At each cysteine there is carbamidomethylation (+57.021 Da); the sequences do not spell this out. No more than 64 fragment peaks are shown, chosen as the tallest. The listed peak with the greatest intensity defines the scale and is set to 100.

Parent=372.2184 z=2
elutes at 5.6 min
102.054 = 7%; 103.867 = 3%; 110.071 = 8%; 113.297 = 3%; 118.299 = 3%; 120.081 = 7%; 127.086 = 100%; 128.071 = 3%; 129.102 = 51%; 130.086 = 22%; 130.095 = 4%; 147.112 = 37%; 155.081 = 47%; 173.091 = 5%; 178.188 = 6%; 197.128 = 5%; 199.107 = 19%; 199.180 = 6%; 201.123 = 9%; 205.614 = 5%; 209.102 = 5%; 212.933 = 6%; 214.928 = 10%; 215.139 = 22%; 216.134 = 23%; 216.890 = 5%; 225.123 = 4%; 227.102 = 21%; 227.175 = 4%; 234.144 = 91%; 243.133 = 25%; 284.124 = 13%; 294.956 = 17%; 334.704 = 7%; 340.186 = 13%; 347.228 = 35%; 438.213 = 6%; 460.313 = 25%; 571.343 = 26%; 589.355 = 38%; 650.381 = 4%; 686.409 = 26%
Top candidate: GPELLSK
Conf.: 60%
Other contenders: GPEIISK, probability 35%
Annotated peaks for the first candidate:
ion	m/z
a2	127.086
y2	234.144
y1-H2O	129.102
b2	155.081
y5	589.355
y1	147.112
y3	347.228
y6	686.409
y5-H2O	571.343
y4	460.313
internal EL	243.133
y2-H2O	216.134
y1-NH3	130.086
internal EL-CO	215.139
internal PE	227.102
internal PE-CO	199.107
b3	284.124
internal PEL	340.186
internal LS	201.123
y6-H2O^2	334.704
immonium E	102.054
internal LL-CO	199.180
internal EL-H2O	225.123
internal LL	227.175

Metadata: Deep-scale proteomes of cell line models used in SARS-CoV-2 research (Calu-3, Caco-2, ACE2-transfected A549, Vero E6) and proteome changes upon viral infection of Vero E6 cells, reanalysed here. The digesting enzyme was trypsin. Mass spectrometer used: Orbitrap Fusion Lumos.